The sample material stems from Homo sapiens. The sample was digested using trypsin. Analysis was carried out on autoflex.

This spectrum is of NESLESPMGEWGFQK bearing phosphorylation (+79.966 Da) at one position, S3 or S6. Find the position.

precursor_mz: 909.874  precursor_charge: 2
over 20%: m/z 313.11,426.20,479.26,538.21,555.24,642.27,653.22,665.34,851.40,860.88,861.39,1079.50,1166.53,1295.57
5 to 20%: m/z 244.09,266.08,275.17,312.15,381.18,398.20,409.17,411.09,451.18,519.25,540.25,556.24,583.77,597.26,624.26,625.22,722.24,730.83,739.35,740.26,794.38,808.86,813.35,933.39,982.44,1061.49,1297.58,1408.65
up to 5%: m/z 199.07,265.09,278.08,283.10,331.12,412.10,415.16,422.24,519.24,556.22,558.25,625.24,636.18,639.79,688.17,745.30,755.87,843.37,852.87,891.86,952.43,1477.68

There is a fit between b5 at 653.22, y10 at 1166.53 and y11 at 1295.57 and S3, and none between b5 at 653.22, y10 at 1166.53 and y11 at 1295.57 and S6. Site assignment: S3 (NES[+79.9663]LESPMGEWGFQK).

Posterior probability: 99%
Ion assignments:
275.17	y2
422.24	y3
479.26	y4
665.34	y5
794.38	y6
851.40	y7
982.44	y8
1079.50	y9
540.25	y9++
1166.53	y10
583.77	y10++
1295.57	y11
1408.65	y12
244.09	b2
411.09	b3
653.22	b5
740.26	b6
1061.49	y9-H2O
639.79	y11-NH3++
1477.68	y13-H3PO4
739.35	y13-H3PO4++
313.11	b3-H3PO4
426.20	b4-H3PO4
555.24	b5-H3PO4
636.18	b5-NH3
642.27	b6-H3PO4
722.24	b6-H2O
625.22	a5
860.88	precursor-H3PO4++
519.24	WGFQ internal
861.39	precursor-H3PO4++ isotope